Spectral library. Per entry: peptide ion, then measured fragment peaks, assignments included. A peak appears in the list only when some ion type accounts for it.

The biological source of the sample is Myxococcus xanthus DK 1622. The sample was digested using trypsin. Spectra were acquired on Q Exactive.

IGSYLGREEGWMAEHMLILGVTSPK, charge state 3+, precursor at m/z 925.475
226.155 <0.25> <y2-H2O>
244.166 <1.00> <y2>
267.109 <0.13> <int(EH)>
269.106 <0.13> <int(HM)>
286.140 <0.15> <int(TSP)>
331.198 <0.29> <y3>
432.246 <0.19> <y4>
588.337 <0.34> <y6>
598.349 <0.38> <y11²⁺>
701.422 <0.42> <y7>
814.514 <0.36> <y8>
858.895 <0.70> <b15²⁺>
919.462 <0.17> <precursor-H2O³⁺>
927.586 <0.76> <y9>
980.956 <0.45> <b17²⁺>
1005.500 <0.15> <b9>
1037.507 <0.37> <b18²⁺>
1058.626 <0.61> <y10>
1094.026 <0.16> <b19²⁺>
1122.549 <0.25> <b20²⁺>
1195.689 <0.23> <y11>
1248.608 <0.31> <b11>
1379.650 <0.16> <b12>
1450.670 <0.21> <b13>
1579.721 <0.72> <b14>
Probability: 0.99

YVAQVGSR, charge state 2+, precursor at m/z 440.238
72.082 <0.57> <Imm-V>
84.045 <0.10> <Imm-Q-NH3>
101.071 <0.06> <Imm-Q>
112.088 <0.05> <Imm-R-NH3>
136.076 <1.00> <Imm-Y>
158.092 <0.09> <y1-NH3>
175.119 <0.51> <y1>
235.144 <0.74> <a2>
263.139 <0.16> <b2>
319.172 <0.09> <y3>
401.214 <0.03> <y4-NH3>
418.241 <0.13> <y4>
546.299 <0.07> <y5>
617.336 <0.66> <y6>
716.404 <0.09> <y7>
Probability: 0.99